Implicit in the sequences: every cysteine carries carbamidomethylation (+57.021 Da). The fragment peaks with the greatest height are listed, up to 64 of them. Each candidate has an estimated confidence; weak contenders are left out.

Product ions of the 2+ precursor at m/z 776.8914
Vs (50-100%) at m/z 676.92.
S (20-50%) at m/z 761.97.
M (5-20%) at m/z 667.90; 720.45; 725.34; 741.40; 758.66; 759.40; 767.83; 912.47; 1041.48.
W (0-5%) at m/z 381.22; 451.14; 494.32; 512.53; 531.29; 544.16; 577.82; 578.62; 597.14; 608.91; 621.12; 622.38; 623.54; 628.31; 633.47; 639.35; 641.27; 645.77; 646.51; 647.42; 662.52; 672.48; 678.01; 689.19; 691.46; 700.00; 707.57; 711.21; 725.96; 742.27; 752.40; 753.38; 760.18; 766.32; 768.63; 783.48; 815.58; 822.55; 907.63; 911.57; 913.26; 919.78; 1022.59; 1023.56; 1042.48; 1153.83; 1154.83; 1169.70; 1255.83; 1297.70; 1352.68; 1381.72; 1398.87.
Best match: LSPTIEEHDFQTK(+8) 99%
Mods: a heavy SILAC label on K13
Elemental formula: C62[13C]6H105N15[15N]2O24
Calculated mass: 1551.7660 Da
Mass error: +1.4 ppm
Explained intensity: 59%
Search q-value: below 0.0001
Explained peaks: 676.92 (y11++), 1041.48 (y8+), 767.83 (p-H2O++), 667.90 (y11-H2O++), 720.45 (y12++), 912.47 (y7+), 531.29 (y4+), 1022.59 (b9+), 646.51 (y5+), 1297.70 (b11+), 907.63 (b8+), 1352.68 (y11+), 1042.48 (y8+ isotope), 752.40 (b7-H2O+), 1169.70 (b10+), 1154.83 (y9+), 783.48 (y6+), 577.82 (y9++), 1255.83 (y10+), 753.38 (b7-H2O+ isotope), 647.42 (y5+ isotope)

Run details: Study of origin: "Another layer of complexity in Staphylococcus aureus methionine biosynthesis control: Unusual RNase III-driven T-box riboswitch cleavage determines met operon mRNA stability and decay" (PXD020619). Origin (species): Staphylococcus aureus subsp. aureus str. Newman. Proteolytic enzyme: trypsin. Fragmentation was carried out by CID. Fragment masses are of low resolution, good to about 0.5 m/z.